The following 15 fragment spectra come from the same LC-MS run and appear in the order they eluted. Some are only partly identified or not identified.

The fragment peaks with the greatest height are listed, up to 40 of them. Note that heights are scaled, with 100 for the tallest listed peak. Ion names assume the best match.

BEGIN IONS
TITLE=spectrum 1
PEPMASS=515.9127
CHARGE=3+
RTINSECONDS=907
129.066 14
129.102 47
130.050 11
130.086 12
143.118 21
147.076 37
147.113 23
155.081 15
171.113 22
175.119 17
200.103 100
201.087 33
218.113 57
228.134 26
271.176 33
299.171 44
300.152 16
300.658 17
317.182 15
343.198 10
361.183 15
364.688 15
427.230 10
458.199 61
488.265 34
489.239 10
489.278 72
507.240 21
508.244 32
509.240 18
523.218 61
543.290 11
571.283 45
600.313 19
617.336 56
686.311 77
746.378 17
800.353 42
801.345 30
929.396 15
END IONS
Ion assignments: 129.102 y1-H2O, 130.086 y1-NH3, 147.113 y1, 300.658 y5-NH3^2, 364.688 y6-H2O^2, 458.199 b4, 489.278 y4, 543.290 a5, 571.283 b5, 600.313 y5-NH3, 617.336 y5, 686.311 b6, 746.378 y6, 800.353 b7, 929.396 b8
Match: DRGELN(+0.98)NEQGERK (0.90); else DRGELNN(+0.98)EQGERK (0.10)
These differ only in where the modification sits.
Species: Bos taurus; Neutral mass: 1544.716 Da

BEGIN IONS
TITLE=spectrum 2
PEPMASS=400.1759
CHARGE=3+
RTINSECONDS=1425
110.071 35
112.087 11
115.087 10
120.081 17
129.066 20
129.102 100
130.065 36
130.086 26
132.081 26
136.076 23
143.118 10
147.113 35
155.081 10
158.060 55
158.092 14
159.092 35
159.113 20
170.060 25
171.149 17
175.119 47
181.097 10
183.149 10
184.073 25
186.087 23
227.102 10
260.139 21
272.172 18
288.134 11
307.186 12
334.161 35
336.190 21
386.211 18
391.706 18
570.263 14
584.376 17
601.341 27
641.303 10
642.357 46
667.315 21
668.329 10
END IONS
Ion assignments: 110.071 immonium H, 129.102 y1-H2O, 130.086 y1-NH3, 147.113 y1, 159.092 immonium W, 260.139 a2, 288.134 b2, 334.161 y6^2, 570.263 y5, 667.315 y6
Match: TWEDPGHNDK (0.80)
Neutral mass: 1197.506 Da

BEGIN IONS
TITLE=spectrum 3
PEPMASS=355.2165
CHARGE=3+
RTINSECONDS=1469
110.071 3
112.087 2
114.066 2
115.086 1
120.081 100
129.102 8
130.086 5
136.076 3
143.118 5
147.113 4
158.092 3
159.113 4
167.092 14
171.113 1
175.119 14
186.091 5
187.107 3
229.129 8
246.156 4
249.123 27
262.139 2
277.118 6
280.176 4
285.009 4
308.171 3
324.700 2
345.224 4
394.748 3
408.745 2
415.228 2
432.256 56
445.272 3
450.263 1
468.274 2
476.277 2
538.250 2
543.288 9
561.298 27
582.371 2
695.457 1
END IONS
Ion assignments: 110.071 immonium H, 112.087 immonium R-NH3, 129.102 y1-H2O, 130.086 y1-NH3, 147.113 y1, 167.092 a1, 280.176 a2, 308.171 b2, 324.700 b5^2, 408.745 b7^2, 450.263 b8-H2O^2
Match: (+57.02)-HIAIRPATK (0.30); else H(+57.02)IAIRPATK (0.10)
These differ only in where the modification sits.
Neutral mass: 1062.628 Da

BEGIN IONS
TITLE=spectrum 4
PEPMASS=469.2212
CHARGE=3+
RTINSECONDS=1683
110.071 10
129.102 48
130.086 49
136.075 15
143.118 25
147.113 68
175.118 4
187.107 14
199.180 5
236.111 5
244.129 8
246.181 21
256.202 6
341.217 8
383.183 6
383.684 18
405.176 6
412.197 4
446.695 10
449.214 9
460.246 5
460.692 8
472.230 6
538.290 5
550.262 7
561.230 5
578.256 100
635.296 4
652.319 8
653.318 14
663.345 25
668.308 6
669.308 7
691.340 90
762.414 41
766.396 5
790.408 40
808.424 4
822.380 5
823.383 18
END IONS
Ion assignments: 110.071 immonium H, 129.102 y1-H2O, 130.086 y1-NH3, 136.075 immonium Y, 147.113 y1, 446.695 b6^2, 472.230 b3, 635.296 b4
Match: REWYQETHEK (0.60)
Neutral mass: 1404.642 Da

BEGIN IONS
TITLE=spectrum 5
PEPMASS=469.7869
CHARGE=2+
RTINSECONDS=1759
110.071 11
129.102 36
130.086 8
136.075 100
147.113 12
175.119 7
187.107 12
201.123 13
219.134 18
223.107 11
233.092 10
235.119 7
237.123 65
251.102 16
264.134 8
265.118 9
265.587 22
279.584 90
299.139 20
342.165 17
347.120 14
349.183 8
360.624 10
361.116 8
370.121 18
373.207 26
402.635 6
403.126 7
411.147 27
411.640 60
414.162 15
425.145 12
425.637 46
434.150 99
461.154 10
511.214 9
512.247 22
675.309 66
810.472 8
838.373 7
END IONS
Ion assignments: 129.102 y1-H2O, 130.086 y1-NH3, 147.113 y1, 201.123 y2-NH3, 810.472 y8
Match: KEVLPGPAK (0.50)
Neutral mass: 937.559 Da

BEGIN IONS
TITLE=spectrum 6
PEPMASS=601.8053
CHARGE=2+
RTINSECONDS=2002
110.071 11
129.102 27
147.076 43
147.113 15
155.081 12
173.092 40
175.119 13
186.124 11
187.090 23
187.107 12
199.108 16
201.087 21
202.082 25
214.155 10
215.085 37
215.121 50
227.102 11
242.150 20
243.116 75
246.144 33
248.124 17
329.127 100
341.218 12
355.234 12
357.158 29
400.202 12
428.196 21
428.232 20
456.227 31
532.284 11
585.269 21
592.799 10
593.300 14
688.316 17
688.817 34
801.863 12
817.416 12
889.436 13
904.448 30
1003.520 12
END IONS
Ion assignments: 129.102 y1-H2O, 147.113 y1, 173.092 a2, 201.087 b2, 592.799 parent-H2O^2, 593.300 parent-NH3^2, 889.436 y7
Match: EALELRDNDK (0.40)
Neutral mass: 1201.596 Da

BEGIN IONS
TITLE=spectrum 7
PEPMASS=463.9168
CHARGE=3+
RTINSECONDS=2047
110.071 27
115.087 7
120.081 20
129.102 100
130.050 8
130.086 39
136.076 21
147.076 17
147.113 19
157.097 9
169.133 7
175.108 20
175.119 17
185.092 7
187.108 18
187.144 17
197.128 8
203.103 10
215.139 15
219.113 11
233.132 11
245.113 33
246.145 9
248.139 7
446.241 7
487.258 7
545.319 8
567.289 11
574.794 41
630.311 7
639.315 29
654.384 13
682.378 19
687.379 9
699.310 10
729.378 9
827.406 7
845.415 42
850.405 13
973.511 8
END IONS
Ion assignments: 129.102 y1-H2O, 130.086 y1-NH3, 147.113 y1, 175.108 a2, 185.092 b2-H2O, 203.103 b2, 487.258 y8^2, 682.378 b7-NH3, 699.310 int. PGDDWK, 827.406 y7-H2O, 845.415 y7, 973.511 y8
Match: TTTIKPGDDWKK (0.90)
Species: Bos taurus; Neutral mass: 1388.729 Da

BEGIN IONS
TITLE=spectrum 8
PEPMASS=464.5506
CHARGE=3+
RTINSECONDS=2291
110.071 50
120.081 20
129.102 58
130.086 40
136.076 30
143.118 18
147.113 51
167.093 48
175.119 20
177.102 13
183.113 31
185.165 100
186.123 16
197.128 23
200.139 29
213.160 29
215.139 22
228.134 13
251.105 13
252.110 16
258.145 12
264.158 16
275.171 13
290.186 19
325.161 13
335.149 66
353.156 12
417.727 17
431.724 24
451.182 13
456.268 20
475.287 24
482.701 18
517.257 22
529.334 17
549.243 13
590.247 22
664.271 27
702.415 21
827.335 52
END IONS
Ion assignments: 110.071 immonium H, 136.076 immonium Y, 175.119 y1, 185.165 a2, 213.160 b2, 252.110 int. GGH, 335.149 y2, 353.156 int. TGGH, 482.701 y7^2, 549.243 y4, 590.247 y10^2, 664.271 y5, 827.335 y6
Match: VITGGHYDVDC(+57.02)R (0.99)
Species: Bos taurus; Neutral mass: 1390.630 Da

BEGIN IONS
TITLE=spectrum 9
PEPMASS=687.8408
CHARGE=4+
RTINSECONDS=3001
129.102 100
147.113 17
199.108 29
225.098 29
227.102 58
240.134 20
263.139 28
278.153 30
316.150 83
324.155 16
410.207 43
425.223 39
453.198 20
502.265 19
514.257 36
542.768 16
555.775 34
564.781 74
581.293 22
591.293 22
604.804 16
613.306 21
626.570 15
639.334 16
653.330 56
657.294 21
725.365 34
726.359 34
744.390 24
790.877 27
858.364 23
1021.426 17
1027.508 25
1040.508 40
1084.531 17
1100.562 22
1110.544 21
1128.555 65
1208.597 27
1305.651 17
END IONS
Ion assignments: 199.108 int. TP, 227.102 int. PE, 316.150 y3, 324.155 int. PPE, 453.198 int. PPEE, 514.257 b11^2, 555.775 b12-H2O^2, 564.781 b12^2, 581.293 int. PPEEK, 613.306 b13^2, 725.365 int. PPKEC(+57.02)L, 726.359 b15^2, 744.390 b8, 790.877 b16^2, 1027.508 b11, 1040.508 y9, 1100.562 a12, 1110.544 b12-H2O, 1128.555 b12
Match: GAGPHRPAPGETPPEEKPPKEC(+57.02)LPEA (0.90)
Species: Bos taurus; Neutral mass: 2747.334 Da

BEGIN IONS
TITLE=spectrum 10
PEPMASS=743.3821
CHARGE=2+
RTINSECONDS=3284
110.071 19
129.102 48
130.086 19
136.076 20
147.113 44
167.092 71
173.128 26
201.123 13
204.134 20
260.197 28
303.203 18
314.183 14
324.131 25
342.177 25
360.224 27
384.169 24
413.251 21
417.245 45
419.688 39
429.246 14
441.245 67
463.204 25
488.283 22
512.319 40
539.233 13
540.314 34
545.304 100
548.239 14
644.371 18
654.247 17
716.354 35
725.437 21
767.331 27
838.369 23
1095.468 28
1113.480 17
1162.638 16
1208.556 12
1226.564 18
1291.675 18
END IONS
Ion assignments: 110.071 immonium H, 129.102 y1-H2O, 130.086 y1-NH3, 147.113 y1, 167.092 a1, 260.197 y2, 324.131 b2, 384.169 b6^2, 419.688 b7^2, 463.204 b8^2, 548.239 b10-H2O^2, 654.247 b5, 767.331 b6, 838.369 b7, 1095.468 b10-H2O, 1113.480 b10, 1162.638 y11, 1208.556 b11-H2O, 1226.564 b11, 1291.675 y12
Match: H(+57.02)EDTNLASSTIIK (0.80); else (+57.02)-HEDTNLASSTIIK (0.05)
These differ only in where the modification sits.
Species: Bos taurus; Neutral mass: 1484.750 Da

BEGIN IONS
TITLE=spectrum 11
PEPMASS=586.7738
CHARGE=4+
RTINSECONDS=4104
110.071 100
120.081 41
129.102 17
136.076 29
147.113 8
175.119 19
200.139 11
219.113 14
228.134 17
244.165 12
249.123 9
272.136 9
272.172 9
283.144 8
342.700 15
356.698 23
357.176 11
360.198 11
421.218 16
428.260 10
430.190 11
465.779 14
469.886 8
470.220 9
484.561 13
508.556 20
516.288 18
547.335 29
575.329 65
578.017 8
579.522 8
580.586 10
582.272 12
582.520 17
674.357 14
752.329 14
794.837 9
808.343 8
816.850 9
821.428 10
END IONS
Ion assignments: 110.071 immonium H, 120.081 immonium F, 175.119 y1, 200.139 int. NI-CO, 228.134 int. NI, 272.136 y2-NH3, 356.698 b6^2, 360.198 y3, 421.218 b7^2, 428.260 b4, 508.556 b13^3, 516.288 y5, 547.335 a5, 575.329 b5, 582.272 parent-H2O^4, 582.520 parent-NH3^4, 674.357 y7, 752.329 y14^2, 808.343 y15-NH3^2, 816.850 y15^2, 821.428 y8
Match: RLTGFHETSNINDFSAGVANR, carrying a calcium ion in place of two protons (+37.947 Da) at an undetermined site (0.40)
Neutral mass: 2343.066 Da

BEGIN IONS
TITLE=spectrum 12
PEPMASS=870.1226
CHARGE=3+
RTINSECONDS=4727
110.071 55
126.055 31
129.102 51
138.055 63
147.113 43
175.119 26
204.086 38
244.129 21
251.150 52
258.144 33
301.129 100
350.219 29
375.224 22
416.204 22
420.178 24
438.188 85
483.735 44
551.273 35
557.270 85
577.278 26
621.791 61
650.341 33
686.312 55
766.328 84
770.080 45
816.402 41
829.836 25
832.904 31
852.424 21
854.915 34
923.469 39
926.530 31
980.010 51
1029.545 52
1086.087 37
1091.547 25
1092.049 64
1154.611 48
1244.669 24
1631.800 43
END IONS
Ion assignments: 110.071 immonium H, 129.102 y1-H2O, 147.113 y1, 251.150 int. HL, 258.144 y2-NH3, 301.129 b2, 350.219 int. HLV, 420.178 b3-H2O, 438.188 b3, 551.273 b4, 650.341 b5, 770.080 y21^3, 816.402 y15^2, 923.469 y17^2, 980.010 y18^2, 1029.545 y19^2, 1086.087 y20^2, 1154.611 y21^2, 1244.669 y10, 1631.800 y15
Match: YHHLVLTIGGSADSQNLREELQK (0.90)
Species: Bos taurus; Neutral mass: 2607.346 Da

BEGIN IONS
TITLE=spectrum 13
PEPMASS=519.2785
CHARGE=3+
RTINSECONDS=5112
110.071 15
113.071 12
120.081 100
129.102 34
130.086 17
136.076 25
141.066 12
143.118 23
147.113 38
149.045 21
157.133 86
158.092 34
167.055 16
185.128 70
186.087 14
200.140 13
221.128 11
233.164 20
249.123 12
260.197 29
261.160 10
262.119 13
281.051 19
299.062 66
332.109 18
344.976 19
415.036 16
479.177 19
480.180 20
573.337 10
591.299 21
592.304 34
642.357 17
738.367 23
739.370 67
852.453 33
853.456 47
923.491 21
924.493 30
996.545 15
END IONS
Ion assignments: 110.071 immonium H, 120.081 immonium F, 129.102 y1-H2O, 130.086 y1-NH3, 147.113 y1, 158.092 a2, 186.087 b2, 996.545 y9
Match: NAFNLAEQHLGLTK (0.60)
Neutral mass: 1554.814 Da

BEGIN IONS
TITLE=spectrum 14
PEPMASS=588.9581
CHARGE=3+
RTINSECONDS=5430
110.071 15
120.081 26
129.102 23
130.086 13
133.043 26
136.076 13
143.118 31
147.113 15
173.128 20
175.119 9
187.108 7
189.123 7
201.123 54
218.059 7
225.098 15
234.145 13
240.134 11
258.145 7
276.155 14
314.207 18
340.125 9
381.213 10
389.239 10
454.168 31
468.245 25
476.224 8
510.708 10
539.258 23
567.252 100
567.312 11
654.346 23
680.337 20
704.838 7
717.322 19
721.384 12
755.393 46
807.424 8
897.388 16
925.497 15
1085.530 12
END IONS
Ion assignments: 110.071 immonium H, 120.081 immonium F, 129.102 y1-H2O, 130.086 y1-NH3, 133.043 immonium C(cam), 147.113 y1, 187.108 int. SV, 218.059 int. C(+57.02)G, 225.098 b2, 234.145 y2, 340.125 b3, 381.213 y3, 454.168 b4, 468.245 y4, 539.258 a5, 567.252 b5, 567.312 y5, 654.346 y6, 680.337 b6, 755.393 y7, 897.388 b8, 925.497 y9, 1085.530 y10
Match: SHDNIIC(+57.02)GITSVSFSK (0.99)
Species: Bos taurus; Neutral mass: 1763.852 Da

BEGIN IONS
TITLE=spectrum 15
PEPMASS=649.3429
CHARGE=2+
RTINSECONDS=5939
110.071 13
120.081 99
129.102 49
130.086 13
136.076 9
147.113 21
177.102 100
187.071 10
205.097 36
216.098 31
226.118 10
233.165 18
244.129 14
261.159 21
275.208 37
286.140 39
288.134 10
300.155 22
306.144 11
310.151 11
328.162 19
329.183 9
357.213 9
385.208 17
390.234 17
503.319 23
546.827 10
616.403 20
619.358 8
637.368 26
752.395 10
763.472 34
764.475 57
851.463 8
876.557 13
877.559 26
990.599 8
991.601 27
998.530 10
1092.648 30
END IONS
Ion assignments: 110.071 immonium H, 120.081 immonium F, 187.071 b2, 300.155 b3, 310.151 y3-H2O, 328.162 y3, 619.358 y6-H2O, 637.368 y6, 752.395 y7, 851.463 y8, 998.530 y9
Match: ADIFVDPVLHTA (0.99)
Species: Bos taurus; Neutral mass: 1296.671 Da

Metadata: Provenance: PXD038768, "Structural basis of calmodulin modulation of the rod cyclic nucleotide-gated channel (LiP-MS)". Material from Bos taurus was analysed. Recorded for this sample: material: rod outer segment membranes. Protein digestion was performed with trypsin. The spectra come from Orbitrap Exploris 480, and fragmentation was by HCD.